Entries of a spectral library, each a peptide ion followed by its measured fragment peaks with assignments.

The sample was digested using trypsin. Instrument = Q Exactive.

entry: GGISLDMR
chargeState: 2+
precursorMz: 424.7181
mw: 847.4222
msms:
  - x: 104.053
    i: 30
    ion: "immonium M"
  - x: 110.071
    i: 54
  - x: 120.081
    i: 134
  - x: 129.102
    i: 110
  - x: 130.086
    i: 59
  - x: 132.081
    i: 17
  - x: 136.075
    i: 71
  - x: 141.102
    i: 51
  - x: 143.117
    i: 90
    ion: "GI-CO internal"
  - x: 147.112
    i: 94
  - x: 157.133
    i: 96
  - x: 159.092
    i: 67
  - x: 159.112
    i: 220
  - x: 170.059
    i: 32
  - x: 171.076
    i: 14
  - x: 171.113
    i: 19
    ion: "GI internal"
  - x: 173.128
    i: 118
    ion: "IS-CO internal"
  - x: 174.069
    i: 24
  - x: 175.119
    i: 210
    ion: "y1"
  - x: 183.112
    i: 33
    ion: "IS-H2O internal"
  - x: 185.128
    i: 33
  - x: 185.164
    i: 65
  - x: 187.088
    i: 14
  - x: 187.107
    i: 62
  - x: 200.139
    i: 14
    ion: "a3"
  - x: 201.122
    i: 90
    ion: "IS internal"
  - x: 207.111
    i: 13
  - x: 213.159
    i: 39
  - x: 219.080
    i: 28
    ion: "DM-CO internal"
  - x: 228.133
    i: 49
    ion: "b3"
  - x: 229.165
    i: 20
  - x: 233.164
    i: 43
  - x: 247.074
    i: 17
    ion: "DM internal"
  - x: 248.161
    i: 29
  - x: 255.144
    i: 29
  - x: 258.145
    i: 15
    ion: "GIS internal"
  - x: 261.159
    i: 35
  - x: 272.171
    i: 19
  - x: 277.118
    i: 18
  - x: 284.195
    i: 16
  - x: 289.133
    i: 79
    ion: "y2-NH3"
  - x: 291.164
    i: 26
  - x: 297.156
    i: 15
    ion: "b4-H2O"
  - x: 305.181
    i: 45
  - x: 306.159
    i: 1000
    ion: "y2"
  - x: 315.164
    i: 103
    ion: "b4"
  - x: 316.151
    i: 74
    ion: "SLD internal"
  - x: 363.186
    i: 15
  - x: 390.234
    i: 15
  - x: 404.157
    i: 31
    ion: "y3-NH3"
  - x: 404.249
    i: 59
  - x: 421.185
    i: 95
    ion: "y3"
  - x: 442.411
    i: 26
  - x: 468.291
    i: 56
  - x: 534.269
    i: 85
    ion: "y4"
  - x: 551.316
    i: 43
  - x: 614.336
    i: 19
  - x: 621.301
    i: 668
    ion: "y5"
  - x: 631.289
    i: 14
  - x: 638.395
    i: 67
  - x: 663.346
    i: 13
  - x: 664.397
    i: 58
  - x: 666.341
    i: 17
  - x: 734.382
    i: 22
    ion: "y6"
Posterior probability: 0.99

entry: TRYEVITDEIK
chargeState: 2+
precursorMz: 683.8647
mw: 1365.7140
msms:
  - x: 102.056
    i: 116
    ion: "immonium E"
  - x: 110.072
    i: 38
  - x: 129.103
    i: 211
    ion: "y1-H2O"
  - x: 130.087
    i: 150
    ion: "y1-NH3"
  - x: 133.043
    i: 38
  - x: 136.076
    i: 129
    ion: "immonium Y"
  - x: 147.113
    i: 260
    ion: "y1"
  - x: 175.119
    i: 59
  - x: 197.129
    i: 18
    ion: "IT-H2O internal"
  - x: 211.144
    i: 18
  - x: 215.139
    i: 20
    ion: "IT internal"
  - x: 217.082
    i: 76
    ion: "TD internal"
  - x: 234.124
    i: 19
  - x: 245.078
    i: 47
    ion: "DE internal"
  - x: 249.160
    i: 71
  - x: 251.152
    i: 25
  - x: 260.197
    i: 140
    ion: "y2"
  - x: 288.204
    i: 52
  - x: 346.125
    i: 64
    ion: "TDE internal"
  - x: 359.029
    i: 40
  - x: 371.229
    i: 72
    ion: "y3-H2O"
  - x: 388.574
    i: 26
  - x: 388.615
    i: 30
  - x: 388.645
    i: 46
  - x: 389.241
    i: 20
    ion: "y3"
  - x: 417.248
    i: 24
  - x: 430.227
    i: 19
  - x: 433.205
    i: 22
  - x: 439.256
    i: 45
  - x: 475.152
    i: 29
  - x: 481.253
    i: 61
  - x: 501.294
    i: 21
  - x: 529.292
    i: 87
  - x: 550.264
    i: 71
    ion: "b4"
  - x: 605.318
    i: 31
    ion: "y5"
  - x: 630.343
    i: 62
  - x: 649.333
    i: 150
    ion: "b5"
  - x: 674.385
    i: 90
  - x: 699.364
    i: 28
  - x: 718.399
    i: 22
    ion: "y6"
  - x: 734.420
    i: 72
    ion: "a6"
  - x: 762.417
    i: 166
    ion: "b6"
  - x: 789.412
    i: 231
  - x: 836.473
    i: 18
  - x: 845.453
    i: 20
    ion: "b7-H2O"
  - x: 860.412
    i: 53
  - x: 863.469
    i: 34
    ion: "b7"
  - x: 888.480
    i: 165
  - x: 899.432
    i: 18
  - x: 906.504
    i: 26
  - x: 919.409
    i: 91
  - x: 934.463
    i: 32
  - x: 978.490
    i: 870
    ion: "b8"
  - x: 1001.561
    i: 139
  - x: 1048.460
    i: 219
  - x: 1063.512
    i: 50
  - x: 1079.537
    i: 156
    ion: "a9"
  - x: 1089.512
    i: 31
    ion: "b9-H2O"
  - x: 1107.532
    i: 928
    ion: "b9"
  - x: 1109.569
    i: 60
    ion: "y9"
  - x: 1161.550
    i: 21
  - x: 1192.615
    i: 132
    ion: "a10"
  - x: 1220.615
    i: 90
    ion: "b10"
  - x: 1366.726
    i: 1000
    ion: "precursor"
Posterior probability: 0.99